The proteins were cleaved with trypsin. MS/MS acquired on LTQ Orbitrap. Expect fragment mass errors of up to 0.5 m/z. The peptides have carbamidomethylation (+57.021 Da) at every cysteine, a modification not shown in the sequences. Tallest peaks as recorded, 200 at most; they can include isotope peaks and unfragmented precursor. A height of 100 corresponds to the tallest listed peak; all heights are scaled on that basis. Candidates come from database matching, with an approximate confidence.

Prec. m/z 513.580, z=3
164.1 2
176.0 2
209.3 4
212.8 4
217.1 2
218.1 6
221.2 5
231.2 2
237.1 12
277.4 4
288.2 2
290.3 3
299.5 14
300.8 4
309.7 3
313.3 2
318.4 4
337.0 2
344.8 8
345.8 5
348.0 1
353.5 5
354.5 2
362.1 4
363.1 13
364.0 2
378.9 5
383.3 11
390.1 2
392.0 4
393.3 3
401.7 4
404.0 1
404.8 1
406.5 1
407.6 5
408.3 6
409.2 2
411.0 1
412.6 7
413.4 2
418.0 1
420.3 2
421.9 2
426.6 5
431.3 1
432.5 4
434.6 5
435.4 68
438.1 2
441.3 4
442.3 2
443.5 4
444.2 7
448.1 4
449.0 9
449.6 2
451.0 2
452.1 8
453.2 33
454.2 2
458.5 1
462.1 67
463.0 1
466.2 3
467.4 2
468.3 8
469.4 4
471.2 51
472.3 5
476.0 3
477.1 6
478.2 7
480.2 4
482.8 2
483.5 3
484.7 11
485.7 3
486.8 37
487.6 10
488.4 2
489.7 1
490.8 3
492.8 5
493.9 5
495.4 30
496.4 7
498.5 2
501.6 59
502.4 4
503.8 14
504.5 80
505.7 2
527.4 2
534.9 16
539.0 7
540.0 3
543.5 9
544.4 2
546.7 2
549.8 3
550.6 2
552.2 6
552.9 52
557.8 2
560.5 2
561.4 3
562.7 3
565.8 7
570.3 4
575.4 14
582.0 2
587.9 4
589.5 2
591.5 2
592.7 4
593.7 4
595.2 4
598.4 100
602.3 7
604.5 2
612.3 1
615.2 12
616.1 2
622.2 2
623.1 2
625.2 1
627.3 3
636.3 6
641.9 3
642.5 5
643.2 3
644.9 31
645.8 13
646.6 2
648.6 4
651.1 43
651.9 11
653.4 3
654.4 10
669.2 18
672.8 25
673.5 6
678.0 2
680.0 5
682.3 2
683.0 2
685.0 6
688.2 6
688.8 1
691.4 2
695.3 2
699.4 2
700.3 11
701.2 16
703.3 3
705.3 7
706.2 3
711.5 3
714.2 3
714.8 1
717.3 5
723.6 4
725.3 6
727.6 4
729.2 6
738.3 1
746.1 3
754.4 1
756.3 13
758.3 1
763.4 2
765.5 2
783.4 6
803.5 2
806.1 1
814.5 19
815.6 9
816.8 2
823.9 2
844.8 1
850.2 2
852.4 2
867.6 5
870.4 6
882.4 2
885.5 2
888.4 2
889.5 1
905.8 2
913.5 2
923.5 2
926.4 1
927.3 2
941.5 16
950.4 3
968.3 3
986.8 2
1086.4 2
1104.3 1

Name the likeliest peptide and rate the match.
HSGGITTESAYPYR (confident)

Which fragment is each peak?
b8-18^2 = 383.3 | y3 = 435.4 | b5 = 452.1 | b10^2 = 471.2 | y8-18^2 = 484.7 | b11^2 = 552.9 | y4 = 598.4 | b7 = 654.4 | y5 = 669.2 | y13^2 = 701.2 | y6 = 756.3 | b8 = 783.4 | b9 = 870.4 | b10 = 941.5

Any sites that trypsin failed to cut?
Count: 0.

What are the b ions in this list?
b5, b7, b8, b9, b10 and b11.